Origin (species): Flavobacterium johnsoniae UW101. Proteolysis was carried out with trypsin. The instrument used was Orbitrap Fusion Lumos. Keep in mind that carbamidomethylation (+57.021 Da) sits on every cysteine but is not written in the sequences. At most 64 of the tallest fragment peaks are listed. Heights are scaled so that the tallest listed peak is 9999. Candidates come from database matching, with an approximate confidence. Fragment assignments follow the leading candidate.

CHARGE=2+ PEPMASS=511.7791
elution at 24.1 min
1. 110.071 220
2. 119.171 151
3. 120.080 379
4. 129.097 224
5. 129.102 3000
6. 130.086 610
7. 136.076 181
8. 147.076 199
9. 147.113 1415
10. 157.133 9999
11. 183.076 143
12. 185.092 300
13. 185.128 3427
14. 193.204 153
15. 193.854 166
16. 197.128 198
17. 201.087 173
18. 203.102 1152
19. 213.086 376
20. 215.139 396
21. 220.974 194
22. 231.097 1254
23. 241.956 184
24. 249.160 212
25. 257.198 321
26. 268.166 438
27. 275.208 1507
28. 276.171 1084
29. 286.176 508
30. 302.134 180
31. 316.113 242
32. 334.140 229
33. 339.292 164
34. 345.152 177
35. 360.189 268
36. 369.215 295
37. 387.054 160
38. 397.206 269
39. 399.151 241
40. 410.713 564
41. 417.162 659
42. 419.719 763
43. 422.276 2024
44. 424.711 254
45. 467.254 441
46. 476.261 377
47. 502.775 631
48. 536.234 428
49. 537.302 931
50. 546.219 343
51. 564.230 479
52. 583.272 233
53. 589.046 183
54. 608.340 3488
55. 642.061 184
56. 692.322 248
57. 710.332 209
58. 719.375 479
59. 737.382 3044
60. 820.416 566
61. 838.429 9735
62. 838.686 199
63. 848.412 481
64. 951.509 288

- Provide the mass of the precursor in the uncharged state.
  The calculation (m/z − 1.00728) × 2 returns 1021.544 Da.

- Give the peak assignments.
  y1 +K 147.113, y2 +K 275.208, y3 +F 422.276, y4 +D 537.302, y5 +A 608.340, y6 +E 737.382, y7 +T 838.429, y7(2+) 419.719, y8 +L 951.509, y8(2+) 476.261, b2 +AL 185.128, b3 +T 286.176, y1-H2O 129.102, y1-NH3 130.086, y2-H2O 257.198, y6-H2O 719.375, y6-H2O(2+) 360.189, y7-H2O 820.416, y7-H2O(2+) 410.713, y8-H2O(2+) 467.254, b3-H2O 268.166, b4-H2O 397.206, b6-H2O 583.272, a2 157.133, prec-H2O(2+) 502.775, int. EA-H2O 183.076, int. LT-H2O 197.128, int. EA 201.087, int. TE-CO 203.102, int. TE-H2O 213.086, int. LT 215.139, int. TE 231.097, int. FK 276.171, int. TEA 302.134, int. EAD 316.113, int. ADF 334.140, int. TEAD 417.162, Imm-F 120.080

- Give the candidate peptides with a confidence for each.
  ALTEADFKK
How sure: very strong, 99%

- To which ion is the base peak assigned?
  Assignment for m/z 157.133: a2, i.e. the first 2 residues (AL), charge 1+, minus CO.

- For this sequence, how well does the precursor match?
  Using the theoretical m/z of 511.7795, one obtains an error of -0.7 ppm.